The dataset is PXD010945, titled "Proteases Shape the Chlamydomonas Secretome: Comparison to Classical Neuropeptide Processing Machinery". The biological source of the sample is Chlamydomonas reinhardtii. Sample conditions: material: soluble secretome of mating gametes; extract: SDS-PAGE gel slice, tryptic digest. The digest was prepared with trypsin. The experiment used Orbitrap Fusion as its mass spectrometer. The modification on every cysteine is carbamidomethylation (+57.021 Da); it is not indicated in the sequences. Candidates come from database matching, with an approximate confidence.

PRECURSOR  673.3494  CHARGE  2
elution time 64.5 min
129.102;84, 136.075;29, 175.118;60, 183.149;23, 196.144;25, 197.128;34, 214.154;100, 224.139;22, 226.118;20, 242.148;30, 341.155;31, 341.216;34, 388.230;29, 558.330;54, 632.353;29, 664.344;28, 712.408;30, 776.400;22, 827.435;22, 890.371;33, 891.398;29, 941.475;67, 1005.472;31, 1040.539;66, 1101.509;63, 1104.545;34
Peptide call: QLVNDAM(ox)AVAAAR 0.99
PTMs: oxidation on M7
Elemental formula: C55H96N18O19S
Monoisotopic mass: 1344.6820 Da
Precursor error: +1.7 ppm
Cleavages seen: 6 of 12
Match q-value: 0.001
Source protein: Glycylpeptide N-tetradecanoyltransferase (CHLRE_06g251100v5, A0A2K3DM01)
Location: 334-346
Measured neutral mass: 1344.684 Da
Stretches of unproven order: Q1-L2, N4-D5, A6-M7, A8-V9
Labelled peaks: 175.118 -> y1, 214.154 -> a2, 224.139 -> b2-H2O, 242.148 -> b2, 341.216 -> b3, 388.230 -> y4, 558.330 -> y6, 664.344 -> parent-H2O²⁺, 712.408 -> y8-CH4SO, 776.400 -> y8, 827.435 -> y9-CH4SO, 941.475 -> y10-CH4SO, 1005.472 -> y10, 1040.539 -> y11-CH4SO, 1104.545 -> y11